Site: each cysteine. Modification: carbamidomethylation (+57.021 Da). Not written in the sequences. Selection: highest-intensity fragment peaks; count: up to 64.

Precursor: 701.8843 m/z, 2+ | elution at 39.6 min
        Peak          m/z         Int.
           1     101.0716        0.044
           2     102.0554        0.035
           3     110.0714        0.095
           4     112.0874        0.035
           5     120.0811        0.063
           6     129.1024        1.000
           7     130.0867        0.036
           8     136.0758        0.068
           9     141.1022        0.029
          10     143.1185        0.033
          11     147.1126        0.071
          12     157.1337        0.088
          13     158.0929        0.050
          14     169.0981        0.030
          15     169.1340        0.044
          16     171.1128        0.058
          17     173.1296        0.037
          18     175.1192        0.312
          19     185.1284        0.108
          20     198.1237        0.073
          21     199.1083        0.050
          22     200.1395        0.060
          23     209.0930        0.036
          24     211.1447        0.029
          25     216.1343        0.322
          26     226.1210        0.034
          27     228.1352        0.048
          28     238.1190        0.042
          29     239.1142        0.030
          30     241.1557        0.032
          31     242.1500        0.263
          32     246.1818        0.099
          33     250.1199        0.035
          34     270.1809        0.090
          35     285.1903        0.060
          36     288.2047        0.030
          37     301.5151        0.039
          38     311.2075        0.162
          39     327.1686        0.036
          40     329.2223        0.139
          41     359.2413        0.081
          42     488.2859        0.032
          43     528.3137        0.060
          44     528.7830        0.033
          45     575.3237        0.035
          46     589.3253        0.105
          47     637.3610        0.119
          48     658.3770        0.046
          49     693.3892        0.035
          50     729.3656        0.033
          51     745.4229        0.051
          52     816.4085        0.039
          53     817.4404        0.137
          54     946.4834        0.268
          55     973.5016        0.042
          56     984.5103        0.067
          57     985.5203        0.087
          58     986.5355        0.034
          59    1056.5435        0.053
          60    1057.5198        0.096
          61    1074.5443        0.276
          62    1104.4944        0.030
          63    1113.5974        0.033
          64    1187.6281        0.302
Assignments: 175.12 y1 | 288.20 y2 | 359.24 y3 | 488.29 y4 | 589.33 y5 | 817.44 y7 | 946.48 y8 | 1074.54 y9 | 1187.63 y10 | 216.13 b2 | 329.22 b3 | 158.09 y1-NH3 | 1056.54 y9-H2O | 1057.52 y9-NH3 | 198.12 b2-H2O | 199.11 b2-NH3 | 311.21 b3-H2O | 157.13 int AI-CO | 185.13 int AI | 242.15 int LQ | 101.07 immonium Q | 102.06 immonium E | 112.09 immonium R-NH3
Likeliest peptide: SKLQEDLTEAIR (99%)
PTMs: none
Theoretical neutral mass: 1401.7464 Da
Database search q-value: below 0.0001
Order not shown by the fragments: S1-K2, D6-L7

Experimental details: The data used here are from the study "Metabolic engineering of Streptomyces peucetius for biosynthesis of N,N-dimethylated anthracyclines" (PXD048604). Species sampled: Streptomyces peucetius subsp. caesius. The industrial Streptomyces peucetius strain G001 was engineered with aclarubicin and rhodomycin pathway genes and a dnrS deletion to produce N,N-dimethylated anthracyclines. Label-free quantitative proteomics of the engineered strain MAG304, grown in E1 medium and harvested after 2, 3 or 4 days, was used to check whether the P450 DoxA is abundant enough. Enzymatic digestion was performed using trypsin. The fragmentation method was HCD, and the measurements were made on Q Exactive HF.